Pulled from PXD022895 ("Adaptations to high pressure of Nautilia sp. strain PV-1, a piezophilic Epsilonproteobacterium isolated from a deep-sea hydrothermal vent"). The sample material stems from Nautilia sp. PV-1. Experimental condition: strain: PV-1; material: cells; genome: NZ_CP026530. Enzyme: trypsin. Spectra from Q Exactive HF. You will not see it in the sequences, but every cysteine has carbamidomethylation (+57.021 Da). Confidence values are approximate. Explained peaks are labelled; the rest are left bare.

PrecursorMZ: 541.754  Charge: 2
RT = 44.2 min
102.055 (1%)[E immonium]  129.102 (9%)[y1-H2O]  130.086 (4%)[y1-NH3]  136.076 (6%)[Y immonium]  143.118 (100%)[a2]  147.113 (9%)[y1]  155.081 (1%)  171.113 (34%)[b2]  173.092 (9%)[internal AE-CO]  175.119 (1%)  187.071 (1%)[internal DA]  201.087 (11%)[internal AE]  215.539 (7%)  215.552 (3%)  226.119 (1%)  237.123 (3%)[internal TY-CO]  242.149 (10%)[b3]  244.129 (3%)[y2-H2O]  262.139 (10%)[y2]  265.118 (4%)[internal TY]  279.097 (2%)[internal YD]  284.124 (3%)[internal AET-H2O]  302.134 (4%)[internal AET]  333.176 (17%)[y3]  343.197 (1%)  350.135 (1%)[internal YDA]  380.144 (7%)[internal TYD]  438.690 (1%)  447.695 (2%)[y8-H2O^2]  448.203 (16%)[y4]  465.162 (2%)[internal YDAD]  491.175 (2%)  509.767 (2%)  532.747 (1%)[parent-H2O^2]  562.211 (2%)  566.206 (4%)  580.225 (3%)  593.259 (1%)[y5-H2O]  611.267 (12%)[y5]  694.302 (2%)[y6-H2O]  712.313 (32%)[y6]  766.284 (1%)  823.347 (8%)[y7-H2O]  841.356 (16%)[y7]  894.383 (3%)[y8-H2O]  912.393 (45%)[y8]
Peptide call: GIAETYDADK [0.99]
Mods: none
Monoisotopic mass: 1081.4928 Da
Bond coverage: 8 of 9
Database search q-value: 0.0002
Neutral mass: 1081.493 Da
Order not fixed by the main ion series: G1-I2